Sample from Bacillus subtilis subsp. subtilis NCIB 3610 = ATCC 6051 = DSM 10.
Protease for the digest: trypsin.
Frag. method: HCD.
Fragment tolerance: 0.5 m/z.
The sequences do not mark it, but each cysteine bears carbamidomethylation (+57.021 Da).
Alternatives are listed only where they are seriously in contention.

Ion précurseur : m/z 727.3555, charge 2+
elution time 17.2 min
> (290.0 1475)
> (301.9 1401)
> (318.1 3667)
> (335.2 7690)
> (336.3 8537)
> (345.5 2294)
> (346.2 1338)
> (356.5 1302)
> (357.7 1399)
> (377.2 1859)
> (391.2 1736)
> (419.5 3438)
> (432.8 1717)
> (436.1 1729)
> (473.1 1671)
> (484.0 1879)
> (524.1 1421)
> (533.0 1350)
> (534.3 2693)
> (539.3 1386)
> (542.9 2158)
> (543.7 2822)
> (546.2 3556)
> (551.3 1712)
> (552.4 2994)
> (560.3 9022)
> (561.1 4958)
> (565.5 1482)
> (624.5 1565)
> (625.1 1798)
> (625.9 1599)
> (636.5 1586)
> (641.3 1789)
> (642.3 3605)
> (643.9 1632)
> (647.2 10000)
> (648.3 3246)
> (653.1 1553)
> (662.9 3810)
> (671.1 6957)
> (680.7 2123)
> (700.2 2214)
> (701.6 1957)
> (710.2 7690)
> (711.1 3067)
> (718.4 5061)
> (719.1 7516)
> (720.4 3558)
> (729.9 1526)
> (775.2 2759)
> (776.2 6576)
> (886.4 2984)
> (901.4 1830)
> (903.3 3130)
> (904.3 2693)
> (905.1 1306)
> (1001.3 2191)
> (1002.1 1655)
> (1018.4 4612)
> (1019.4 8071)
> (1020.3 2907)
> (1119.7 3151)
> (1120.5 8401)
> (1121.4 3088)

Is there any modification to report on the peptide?
No.

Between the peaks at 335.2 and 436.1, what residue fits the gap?
The residue matching the gap of 100.9 is threonine (T), residue mass 101.0.

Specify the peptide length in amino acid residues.
Residue count: 13.

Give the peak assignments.
473.1 y4, 560.3 y5, 647.2 y6, 775.2 y7, 903.3 y8, 1018.4 y9, 1119.7 y10, 335.2 b3, 436.1 b4, 886.4 y8-NH3, 1001.3 y9-NH3, 318.1 b3-NH3, 533.0 b5-H2O, 551.3 b5 or y10-H2O²⁺, 718.4 prec-H2O²⁺, 648.3 y6+i

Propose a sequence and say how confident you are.
NGYTDQQSSGLKR (0.99)

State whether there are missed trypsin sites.
Cleavage was missed after K12, for a total of 1.